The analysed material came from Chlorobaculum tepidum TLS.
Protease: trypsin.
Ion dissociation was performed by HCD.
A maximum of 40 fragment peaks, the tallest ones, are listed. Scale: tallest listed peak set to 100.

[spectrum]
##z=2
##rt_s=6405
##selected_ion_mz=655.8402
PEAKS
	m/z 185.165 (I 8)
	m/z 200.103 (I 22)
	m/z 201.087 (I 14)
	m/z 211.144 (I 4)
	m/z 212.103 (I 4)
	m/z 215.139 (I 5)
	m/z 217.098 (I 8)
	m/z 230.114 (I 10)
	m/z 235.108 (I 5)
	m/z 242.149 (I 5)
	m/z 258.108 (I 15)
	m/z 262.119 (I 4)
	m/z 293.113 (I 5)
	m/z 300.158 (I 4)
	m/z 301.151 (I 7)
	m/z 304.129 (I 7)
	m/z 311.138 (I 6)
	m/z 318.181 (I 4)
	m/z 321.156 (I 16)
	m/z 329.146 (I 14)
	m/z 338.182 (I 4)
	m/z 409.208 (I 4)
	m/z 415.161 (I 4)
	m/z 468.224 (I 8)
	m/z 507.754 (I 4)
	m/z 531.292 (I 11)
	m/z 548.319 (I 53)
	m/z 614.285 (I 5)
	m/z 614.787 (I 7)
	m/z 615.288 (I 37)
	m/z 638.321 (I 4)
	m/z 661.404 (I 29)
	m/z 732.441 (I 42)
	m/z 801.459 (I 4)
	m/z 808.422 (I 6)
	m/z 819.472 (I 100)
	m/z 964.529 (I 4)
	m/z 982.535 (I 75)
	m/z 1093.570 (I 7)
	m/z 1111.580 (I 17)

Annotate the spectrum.
200.103: b3+
201.087: AE internal
211.144: LP internal
258.108: GAE internal
293.113: EY internal
301.151: a4+
311.138: b4-H2O+
321.156: y2-NH3+
329.146: b4+
338.182: y2+
531.292: y4-NH3+
548.319: y4+
661.404: y5+
732.441: y6+
801.459: y7-H2O+
819.472: y7+
964.529: y8-H2O+
982.535: y8+
1093.570: y9-H2O+
1111.580: y9+

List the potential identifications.
AGAEYSALPLYR, very high, 99%

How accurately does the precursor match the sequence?
Taking 655.8406 as the calculated m/z, the error equals -0.6 ppm.

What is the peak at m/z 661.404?
You are looking at y5+ at m/z 661.404, which corresponds to the last 5 residues (LPLYR), charge 1+.

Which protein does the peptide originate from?
Enolase 2 (eno2, Q8KG25), residues 120 to 131.